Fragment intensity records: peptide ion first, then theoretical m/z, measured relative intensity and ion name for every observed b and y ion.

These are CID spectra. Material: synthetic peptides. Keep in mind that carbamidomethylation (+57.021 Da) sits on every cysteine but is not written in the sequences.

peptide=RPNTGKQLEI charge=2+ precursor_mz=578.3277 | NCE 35
254.161	14	b2
261.145	3	y2
315.695	1	y5++
368.204	8	b3
374.229	11	y3
391.717	11	b7++
448.259	40	b8++
451.751	1	y8++
469.252	10	b4
500.277	3	y9++
502.287	5	y4
512.780	100	b9++
526.273	12	b5
654.368	35	b6
687.404	2	y6
782.427	29	b7
788.451	1	y7
895.511	28	b8
902.494	2	y8
999.547	3	y9
1024.553	1	b9

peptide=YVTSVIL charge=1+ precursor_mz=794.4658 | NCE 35
263.139	4	b2
364.187	5	b3
431.286	12	y4
451.219	6	b4
532.334	100	y5
550.287	73	b5
663.371	80	b6

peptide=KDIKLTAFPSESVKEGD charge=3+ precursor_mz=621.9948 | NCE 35
191.066	1	y2
244.129	2	b2
320.109	2	y3
350.224	2	b6++
357.213	5	b3
385.742	1	b7++
425.693	3	y8++
448.204	10	y4
459.276	10	b8++
474.219	100	y9++
485.308	4	b4
507.803	13	b9++
547.272	21	y5
551.319	7	b10++
583.272	7	y11++
598.392	14	b5
633.796	2	y12++
634.304	13	y6
659.356	5	b12++
690.338	3	y13++
699.440	5	b6
708.890	6	b13++
754.386	7	y14++
763.347	14	y7
770.477	11	b7
772.938	13	b14++
810.928	12	y15++
837.459	6	b15++
850.379	22	y8
865.970	17	b16++
868.441	31	y16++
917.545	48	b8
947.432	33	y9

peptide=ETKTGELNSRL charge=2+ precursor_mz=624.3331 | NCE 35
375.235	8	y3
460.240	8	b4
489.278	23	y4
509.288	54	y9++
558.786	54	b10++
559.812	100	y10++
602.362	38	y5
731.405	8	y6
788.426	62	y7
889.474	69	y8

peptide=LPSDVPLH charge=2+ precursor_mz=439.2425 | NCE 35
156.077	6	y1
211.144	9	b2
298.176	1	b3
334.174	2	y6++
366.214	10	y3
382.701	100	y7++
413.203	3	b4
465.282	6	y4
512.271	4	b5
580.309	3	y5
667.341	22	y6
722.408	6	b7
764.394	7	y7

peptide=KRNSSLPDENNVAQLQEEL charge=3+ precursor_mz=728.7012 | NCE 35
243.643	1	b4++
261.145	3	y2
343.701	15	b6++
390.187	4	y3
449.741	4	b8++
514.262	5	b9++
518.246	7	y4
571.283	6	b10++
628.305	10	b11++
631.330	11	y5
677.839	61	b12++
686.394	4	b6
713.358	35	b13++
759.388	9	y6
777.387	43	b14++
830.425	20	y7
833.929	48	b15++
898.474	92	b8
929.494	2	y8
962.480	81	b17++
1027.517	100	b9
1028.501	36	y18++
1043.537	2	y9
1157.580	1	y10
1498.702	6	y13